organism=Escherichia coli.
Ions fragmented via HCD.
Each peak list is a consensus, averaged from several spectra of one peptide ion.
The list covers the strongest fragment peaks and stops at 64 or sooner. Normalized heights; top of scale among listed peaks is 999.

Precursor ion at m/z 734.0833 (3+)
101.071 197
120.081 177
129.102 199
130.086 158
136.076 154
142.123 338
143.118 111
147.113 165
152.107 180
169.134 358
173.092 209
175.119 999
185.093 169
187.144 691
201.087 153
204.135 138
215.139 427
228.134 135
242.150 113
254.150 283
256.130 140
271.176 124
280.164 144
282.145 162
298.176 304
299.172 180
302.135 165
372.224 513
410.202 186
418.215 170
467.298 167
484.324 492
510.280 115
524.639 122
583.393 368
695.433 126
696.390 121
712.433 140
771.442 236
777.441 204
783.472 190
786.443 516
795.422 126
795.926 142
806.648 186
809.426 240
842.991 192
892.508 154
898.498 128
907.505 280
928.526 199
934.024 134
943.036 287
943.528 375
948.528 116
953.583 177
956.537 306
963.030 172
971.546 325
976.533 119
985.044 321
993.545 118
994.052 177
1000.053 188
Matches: {"LTTAELPVIASLGIAEVPVIR and a potassium ion in place of a proton (+37.956 Da), position not fixed by the fragments": "90%"}
From protein: Molybdopterin molybdenumtransferase (moeA, P12281) | Species: Escherichia coli
Labelled peaks:
- 175.12: y1
- 187.14: a2
- 215.14: b2
- 242.15: GIA internal
- 271.18: y2-NH3
- 298.18: b3-H2O
- 302.14: TAE internal
- 467.30: y4-NH3
- 484.32: y4
- 583.39: y5
- 696.39: y20^3+
- 777.44: y15-H2O^2+
- 786.44: y15^2+
- 842.99: y16^2+
- 907.51: y17^2+
- 934.02: y18-H2O^2+
- 943.04: y18^2+
- 943.53: y18^2+ isotope
- 985.04: y19-NH3^2+